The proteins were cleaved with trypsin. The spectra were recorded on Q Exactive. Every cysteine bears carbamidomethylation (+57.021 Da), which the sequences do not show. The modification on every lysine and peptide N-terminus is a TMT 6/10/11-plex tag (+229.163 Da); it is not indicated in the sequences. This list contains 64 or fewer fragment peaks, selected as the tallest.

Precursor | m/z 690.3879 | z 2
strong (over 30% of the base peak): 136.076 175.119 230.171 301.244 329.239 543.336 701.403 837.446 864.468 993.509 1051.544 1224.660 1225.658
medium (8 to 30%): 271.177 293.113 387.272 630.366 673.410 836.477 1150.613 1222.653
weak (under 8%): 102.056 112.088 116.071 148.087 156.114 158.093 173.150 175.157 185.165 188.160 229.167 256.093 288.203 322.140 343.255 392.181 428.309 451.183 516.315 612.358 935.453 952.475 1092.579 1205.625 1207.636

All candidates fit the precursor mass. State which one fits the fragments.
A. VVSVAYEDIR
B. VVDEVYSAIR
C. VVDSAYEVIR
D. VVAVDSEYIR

Best fit: C
Matches (b and y ions) = 7 for A, 9 for B, 15 for C and 7 for D.

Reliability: firm, 99%
Fragment assignments:
175.12	y1
288.20	y2
387.27	y3
516.32	y4
837.45	y7
952.48	y8
1051.54	y9
329.24	b1
428.31	b2
543.34	b3
630.37	b4
701.40	b5
864.47	b6
993.51	b7
1092.58	b8
158.09	y1-17
271.18	y2-17
935.45	y8-17
612.36	b4-18
301.24	a1
673.41	a5
836.48	a6
293.11	internal YE
322.14	internal SAY
392.18	internal YEV
451.18	internal SAYE
102.06	imm E
112.09	imm R-17
136.08	imm Y
230.17	intact tag